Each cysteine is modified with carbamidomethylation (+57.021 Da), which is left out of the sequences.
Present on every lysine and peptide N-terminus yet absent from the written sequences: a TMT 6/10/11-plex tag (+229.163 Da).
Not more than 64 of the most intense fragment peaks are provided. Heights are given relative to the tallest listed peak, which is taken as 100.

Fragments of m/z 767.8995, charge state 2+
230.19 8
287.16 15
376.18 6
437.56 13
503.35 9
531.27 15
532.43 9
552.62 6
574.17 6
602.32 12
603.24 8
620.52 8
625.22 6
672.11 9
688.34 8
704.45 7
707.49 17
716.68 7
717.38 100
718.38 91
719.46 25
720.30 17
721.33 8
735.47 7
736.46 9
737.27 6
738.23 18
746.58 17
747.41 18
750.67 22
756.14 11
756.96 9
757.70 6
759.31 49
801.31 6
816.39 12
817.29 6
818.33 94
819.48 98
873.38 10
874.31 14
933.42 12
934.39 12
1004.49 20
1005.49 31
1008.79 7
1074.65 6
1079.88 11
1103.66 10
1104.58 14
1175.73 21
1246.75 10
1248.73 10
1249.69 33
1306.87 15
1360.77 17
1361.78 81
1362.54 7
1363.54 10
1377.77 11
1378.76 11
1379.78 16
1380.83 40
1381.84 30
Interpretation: GPFADVGMVAADR
Match confidence: very strong, 99%
Modifications: only the fixed ones
Formula: C64[13C]4H108N17[15N]O20S
Precursor error: +2.1 ppm
Matched intensity: 32%
Cleavages seen: 7 of 12
From protein: Narbonolide/10-deoxymethynolide synthase PikA1 (PAPYR_8948, A0ABQ8U9J5)
Residues: 2602-2614
Precursor neutral mass: 1533.784 Da
Peptide ends: one end was not made by the enzyme
Residues whose order the peaks leave open: P2-A4, M8-V9, A10-D12
Matched peaks:
b1: 287.16
a3: 503.35
y5 or b3: 531.27
b4: 602.32
b5: 717.38
precursor-H2O++: 759.31
y8-NH3: 801.31
b6: 816.39
b6 iso1: 817.29
y8: 818.33
b7: 873.38
y9: 933.42
y10 or b8: 1004.49
b9: 1103.66
y12: 1248.73
b12: 1360.77

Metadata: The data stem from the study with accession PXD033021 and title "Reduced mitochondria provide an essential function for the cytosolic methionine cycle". This one is from Paratrimastix pyriformis. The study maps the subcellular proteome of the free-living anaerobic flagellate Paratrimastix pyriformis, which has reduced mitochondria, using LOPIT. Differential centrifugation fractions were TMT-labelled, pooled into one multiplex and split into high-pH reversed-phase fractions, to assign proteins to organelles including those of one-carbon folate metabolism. Experimental condition: material: cells; tmt channels: differential centrifugation subcellular fractions (LOPIT). The enzyme used for digestion was trypsin. Precursors were fragmented using CID; instrument: Orbitrap Fusion. Fragment masses are of low resolution, good to about 0.5 m/z.